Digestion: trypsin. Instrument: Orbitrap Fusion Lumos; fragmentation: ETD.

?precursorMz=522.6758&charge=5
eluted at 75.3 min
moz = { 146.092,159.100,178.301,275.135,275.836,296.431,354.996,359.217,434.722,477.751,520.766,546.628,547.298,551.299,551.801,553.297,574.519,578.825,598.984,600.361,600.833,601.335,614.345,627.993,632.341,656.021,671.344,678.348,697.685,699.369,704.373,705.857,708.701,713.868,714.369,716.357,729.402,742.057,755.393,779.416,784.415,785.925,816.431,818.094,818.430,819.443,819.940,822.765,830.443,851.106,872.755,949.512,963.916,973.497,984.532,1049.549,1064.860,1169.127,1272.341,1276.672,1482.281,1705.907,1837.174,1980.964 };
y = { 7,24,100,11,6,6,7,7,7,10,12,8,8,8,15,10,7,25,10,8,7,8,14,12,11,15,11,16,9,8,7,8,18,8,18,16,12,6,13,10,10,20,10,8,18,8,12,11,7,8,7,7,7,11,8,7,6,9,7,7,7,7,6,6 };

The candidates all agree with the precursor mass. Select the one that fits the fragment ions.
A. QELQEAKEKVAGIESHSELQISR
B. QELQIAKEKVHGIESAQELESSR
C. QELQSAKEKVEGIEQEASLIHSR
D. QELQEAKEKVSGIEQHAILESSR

(A)
Matching the c and z ions to the spectrum gives 25 for A, 5 for B, 6 for C and 16 for D.

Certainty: firm, 99%
Assignments: 159.10 = z1 | 359.22 = z3 | 600.36 = z5 | 729.40 = z6 | 816.43 = z7 | 520.77 = z9^2+ | 705.86 = z13^2+ | 755.39 = z14^2+ | 819.44 = z15^2+ | 546.63 = z15^3+ | 632.34 = z17^3+ | 656.02 = z18^3+ | 779.42 = z21^3+ | 146.09 = c1 | 275.14 = c2 | 716.36 = c6 | 973.50 = c8 | 551.30 = c9^2+ | 600.83 = c10^2+ | 785.93 = c14^2+ | 553.30 = c15^3+ | 598.98 = c16^3+ | 627.99 = c17^3+ | 708.70 = c19^3+ | 818.09 = c22^3+ | 601.34 = c10^2+ isotope | 818.43 = c22^3+ isotope | 819.94 = z15^2+ isotope